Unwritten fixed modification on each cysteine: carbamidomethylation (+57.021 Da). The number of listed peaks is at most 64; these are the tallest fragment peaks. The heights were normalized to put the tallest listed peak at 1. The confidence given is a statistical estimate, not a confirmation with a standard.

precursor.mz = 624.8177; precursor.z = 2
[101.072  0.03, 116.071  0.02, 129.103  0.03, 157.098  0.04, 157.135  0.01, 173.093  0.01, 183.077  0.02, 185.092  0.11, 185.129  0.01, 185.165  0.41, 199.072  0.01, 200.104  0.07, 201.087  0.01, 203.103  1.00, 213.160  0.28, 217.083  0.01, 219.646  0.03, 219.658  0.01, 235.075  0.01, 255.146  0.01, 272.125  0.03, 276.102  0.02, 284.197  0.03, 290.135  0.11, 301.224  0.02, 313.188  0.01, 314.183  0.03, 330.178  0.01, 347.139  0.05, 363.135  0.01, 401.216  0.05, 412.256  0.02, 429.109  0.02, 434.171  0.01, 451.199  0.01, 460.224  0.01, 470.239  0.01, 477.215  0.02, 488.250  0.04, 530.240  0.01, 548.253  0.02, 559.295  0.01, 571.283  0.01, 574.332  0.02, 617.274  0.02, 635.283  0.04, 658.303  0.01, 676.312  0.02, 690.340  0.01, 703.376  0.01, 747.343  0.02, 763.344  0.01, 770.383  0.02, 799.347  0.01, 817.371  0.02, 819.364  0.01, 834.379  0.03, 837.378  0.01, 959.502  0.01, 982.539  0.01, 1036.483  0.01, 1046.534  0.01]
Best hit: VLAQM[Oxidation]SK[GG]ASPS, very high, 99%
PTMs: oxidation on M5 and a diglycine remnant of ubiquitin on K7
Molecular formula: C51H89N15O19S
Mass error: +2.3 ppm
Species: Homo sapiens
Observed mass: 1247.621 Da
Ions assigned:
- 101.072: Q immonium
- 157.135: internal LA-CO
- 185.092: y2-H2O
- 185.129: internal LA
- 185.165: a2
- 200.104: internal AQ
- 203.103: y2
- 213.160: b2
- 235.075: internal M[Oxidation]S
- 272.125: y3-H2O
- 276.102: internal QM[Oxidation]
- 284.197: b3
- 290.135: y3
- 313.188: internal LAQ
- 314.183: internal K[GG]A
- 330.178: internal SK[GG]
- 347.139: internal AQM[Oxidation]
- 363.135: internal QM[Oxidation]S
- 401.216: internal SK[GG]A
- 412.256: b4
- 434.171: internal AQM[Oxidation]S
- 460.224: internal LAQM[Oxidation]
- 477.215: internal M[Oxidation]SK[GG]
- 488.250: internal SK[GG]AS
- 548.253: internal M[Oxidation]SK[GG]A
- 559.295: b5
- 690.340: y6
- 819.364: y7-H2O
- 837.378: y7
- 959.502: b8
- 982.539: b9-CH4SO
- 1036.483: y9
- 1046.534: b9

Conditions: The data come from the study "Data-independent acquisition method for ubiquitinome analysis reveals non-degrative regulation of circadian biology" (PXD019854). The sample was prepared from Homo sapiens. Conditions of this sample: strain: U2OS; material: cells; treatment: MG132 (proteasome inhibitor); dose: 10 µM; time: 4 h; medium: DMEM with 10% fetal bovine serum; extract: diGly (K-ε-GG) antibody enrichment; fraction: pool P1. Proteins were digested with trypsin. Spectra from Q Exactive, fragmentation method HCD.